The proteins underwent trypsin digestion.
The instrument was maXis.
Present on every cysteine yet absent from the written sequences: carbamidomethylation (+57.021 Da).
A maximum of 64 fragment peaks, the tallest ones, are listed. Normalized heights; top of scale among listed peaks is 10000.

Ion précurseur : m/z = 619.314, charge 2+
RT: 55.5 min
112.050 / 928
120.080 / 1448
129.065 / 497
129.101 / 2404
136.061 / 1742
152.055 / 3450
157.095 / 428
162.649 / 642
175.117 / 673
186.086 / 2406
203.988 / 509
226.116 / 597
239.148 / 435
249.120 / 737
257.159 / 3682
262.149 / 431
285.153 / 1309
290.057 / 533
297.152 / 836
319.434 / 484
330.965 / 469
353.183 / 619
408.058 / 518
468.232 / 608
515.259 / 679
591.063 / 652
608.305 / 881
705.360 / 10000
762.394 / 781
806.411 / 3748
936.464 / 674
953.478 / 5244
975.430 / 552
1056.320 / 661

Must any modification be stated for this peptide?
Modifications to report: none.

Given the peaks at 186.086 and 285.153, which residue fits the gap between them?
The gap equals 99.067 and corresponds to valine (V), which has a residue mass of 99.068.

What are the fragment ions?
175.117 = y1 +R | 262.149 = y2 +S | 608.305 = y6 | 705.360 = y7 +P | 353.183 = y7++ | 806.411 = y8 +T | 953.478 = y9 +F | 129.065 = b2 +AG | 186.086 = b3 +G | 285.153 = b4 +V | 468.232 = y9-H2O++ | 515.259 = b6-H2O | 257.159 = a4 | 129.101 = int GV-CO | 157.095 = int GV | 226.116 = int PGA | 249.120 = int FT | 297.152 = int PGAA | 120.080 = imm. F

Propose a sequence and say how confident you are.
{"AGGVFTPGAAFSR": "very high"}

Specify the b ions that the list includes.
b2, b3 and b4.

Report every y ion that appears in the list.
y1, y2, y6, y7, y8 and y9.

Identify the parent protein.
Saccharopine dehydrogenase-like oxidoreductase (SCCPDH, Q3T067), residues 395 to 407.

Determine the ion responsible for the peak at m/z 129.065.
At m/z 129.065: b2, corresponding to the first 2 residues (AG), charge 1+.